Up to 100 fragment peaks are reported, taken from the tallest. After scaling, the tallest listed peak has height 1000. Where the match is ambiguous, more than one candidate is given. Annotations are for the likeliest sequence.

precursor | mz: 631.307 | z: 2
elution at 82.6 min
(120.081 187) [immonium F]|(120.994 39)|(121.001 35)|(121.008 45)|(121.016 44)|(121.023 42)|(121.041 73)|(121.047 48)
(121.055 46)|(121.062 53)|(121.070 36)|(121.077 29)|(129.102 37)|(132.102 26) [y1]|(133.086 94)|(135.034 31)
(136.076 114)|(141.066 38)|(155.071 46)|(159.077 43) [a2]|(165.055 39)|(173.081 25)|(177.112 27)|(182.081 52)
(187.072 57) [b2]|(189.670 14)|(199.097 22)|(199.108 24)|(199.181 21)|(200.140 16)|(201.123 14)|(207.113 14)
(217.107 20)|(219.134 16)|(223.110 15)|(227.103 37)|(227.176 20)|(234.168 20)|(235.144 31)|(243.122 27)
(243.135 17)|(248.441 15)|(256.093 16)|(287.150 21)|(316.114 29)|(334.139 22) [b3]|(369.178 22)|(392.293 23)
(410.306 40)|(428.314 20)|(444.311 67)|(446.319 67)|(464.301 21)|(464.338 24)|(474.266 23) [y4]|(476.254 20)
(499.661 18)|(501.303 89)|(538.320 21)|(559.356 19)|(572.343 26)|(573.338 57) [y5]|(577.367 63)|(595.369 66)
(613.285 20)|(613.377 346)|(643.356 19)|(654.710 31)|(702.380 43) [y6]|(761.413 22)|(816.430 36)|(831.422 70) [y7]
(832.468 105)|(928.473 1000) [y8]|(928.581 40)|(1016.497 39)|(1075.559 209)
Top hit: GEFPEEVRDAL [99%]
Molecular formula: C55H84N14O20; Intensity explained: 35%; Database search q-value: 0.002; Protein's organism: Homo sapiens; Precursor neutral mass: 1260.599 Da

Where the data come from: The sample material stems from Homo sapiens. Proteolytic digestion was not part of the sample preparation. The mass spectrometer used for acquisition was Orbitrap Ascend.